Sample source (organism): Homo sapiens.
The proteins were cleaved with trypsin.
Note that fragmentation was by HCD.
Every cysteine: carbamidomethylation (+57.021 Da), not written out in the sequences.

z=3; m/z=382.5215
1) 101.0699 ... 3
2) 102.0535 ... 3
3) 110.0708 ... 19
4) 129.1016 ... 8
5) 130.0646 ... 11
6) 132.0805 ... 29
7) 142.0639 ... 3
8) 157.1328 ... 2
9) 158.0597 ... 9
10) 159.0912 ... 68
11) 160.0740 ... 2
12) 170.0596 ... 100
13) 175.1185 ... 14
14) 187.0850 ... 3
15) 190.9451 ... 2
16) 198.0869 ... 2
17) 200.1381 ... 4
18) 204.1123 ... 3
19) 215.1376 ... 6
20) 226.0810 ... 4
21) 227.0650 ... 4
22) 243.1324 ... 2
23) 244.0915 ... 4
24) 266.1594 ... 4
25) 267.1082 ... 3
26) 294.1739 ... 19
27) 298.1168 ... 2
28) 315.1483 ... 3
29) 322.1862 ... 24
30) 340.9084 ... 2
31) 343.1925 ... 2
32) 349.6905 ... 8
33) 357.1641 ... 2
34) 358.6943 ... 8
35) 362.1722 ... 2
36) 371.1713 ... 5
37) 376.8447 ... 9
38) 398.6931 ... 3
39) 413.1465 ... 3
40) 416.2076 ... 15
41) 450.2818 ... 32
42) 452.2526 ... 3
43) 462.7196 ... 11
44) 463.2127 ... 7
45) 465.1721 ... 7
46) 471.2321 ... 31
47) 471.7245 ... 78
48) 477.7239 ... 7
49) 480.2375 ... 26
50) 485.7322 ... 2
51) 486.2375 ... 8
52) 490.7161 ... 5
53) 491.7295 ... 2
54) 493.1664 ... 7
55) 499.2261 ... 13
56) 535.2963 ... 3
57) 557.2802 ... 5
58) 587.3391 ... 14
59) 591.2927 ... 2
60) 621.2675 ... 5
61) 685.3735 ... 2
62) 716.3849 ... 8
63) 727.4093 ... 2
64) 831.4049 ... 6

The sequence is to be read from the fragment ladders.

A neutral mass of 1144.543 Da follows from the precursor at m/z 382.5215 with charge 3+.

y-ion ladder, read starting at the C-terminus, from H2O plus a proton (19.018):
y1 175.1185: +156.1007 = R
y2 322.1862: +147.0677 = F
y3 450.2818: +128.0956 = K
y4 587.3391: +137.0573 = H
y5 716.3849: +129.0458 = E
y6 831.4049: +115.0200 = D
Gap from the last y ion to MH+: 314.15 = a gap (could be Q + W, in either order)

Result: (314.15 Da)DEHKFR, incomplete where a mass is shown.

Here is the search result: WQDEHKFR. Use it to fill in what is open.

The gap of 314.15 is WQ, calculated 314.138.
Total: 1144.541 Da calculated, 1144.543 Da from the precursor.

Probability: 99%
Peak identities:
mz,ion
101.0699,immonium Q
102.0535,immonium E
110.0708,immonium H
159.0912,immonium W
175.1185,y1
244.0915,int(QD)
266.1594,int(HK)
267.1082,int(EH)
294.1739,y4 2+
298.1168,b2-NH3
315.1483,b2
322.1862,y2
349.6905,y5-H2O 2+
358.6943,y5 2+
376.8447,parent-NH3 3+
413.1465,b3-NH3
416.2076,y6 2+
450.2818,y3
471.2321,y7-H2O 2+
471.7245,y7-NH3 2+
480.2375,y7 2+
587.3391,y4
716.3849,y5
831.4049,y6